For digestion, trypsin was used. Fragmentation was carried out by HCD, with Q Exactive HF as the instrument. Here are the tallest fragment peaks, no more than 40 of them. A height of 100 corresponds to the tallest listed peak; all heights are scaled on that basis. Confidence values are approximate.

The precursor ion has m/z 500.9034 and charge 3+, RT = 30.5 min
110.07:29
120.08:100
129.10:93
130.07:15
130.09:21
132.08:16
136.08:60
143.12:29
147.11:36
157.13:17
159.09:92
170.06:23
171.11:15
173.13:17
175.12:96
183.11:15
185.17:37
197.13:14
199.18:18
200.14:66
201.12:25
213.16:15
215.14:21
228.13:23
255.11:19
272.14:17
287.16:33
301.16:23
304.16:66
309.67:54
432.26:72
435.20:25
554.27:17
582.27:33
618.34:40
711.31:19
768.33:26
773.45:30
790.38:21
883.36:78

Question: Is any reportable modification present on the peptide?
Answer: No, none to report.

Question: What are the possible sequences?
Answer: DRYFEGDWKER (firm, 99%)

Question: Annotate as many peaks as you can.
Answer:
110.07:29 unassigned
120.08:100 immonium F
129.10:93 unassigned
130.07:15 unassigned
130.09:21 unassigned
132.08:16 unassigned
136.08:60 immonium Y
143.12:29 unassigned
147.11:36 unassigned
157.13:17 unassigned
159.09:92 immonium W
170.06:23 unassigned
171.11:15 unassigned
173.13:17 unassigned
175.12:96 y1
183.11:15 unassigned
185.17:37 unassigned
197.13:14 unassigned
199.18:18 unassigned
200.14:66 unassigned
201.12:25 unassigned
213.16:15 unassigned
215.14:21 unassigned
228.13:23 unassigned
255.11:19 b2-NH3
272.14:17 b2
287.16:33 unassigned
301.16:23 y4-NH3++
304.16:66 y2
309.67:54 y4++
432.26:72 y3
435.20:25 b3
554.27:17 a4
582.27:33 b4
618.34:40 y4
711.31:19 b5
768.33:26 b6
773.45:30 unassigned
790.38:21 y6
883.36:78 b7

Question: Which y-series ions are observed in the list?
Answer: y1, y2, y3, y4 and y6.

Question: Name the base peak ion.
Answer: Peak m/z 120.08 -> immonium F: the immonium ion of phenylalanine.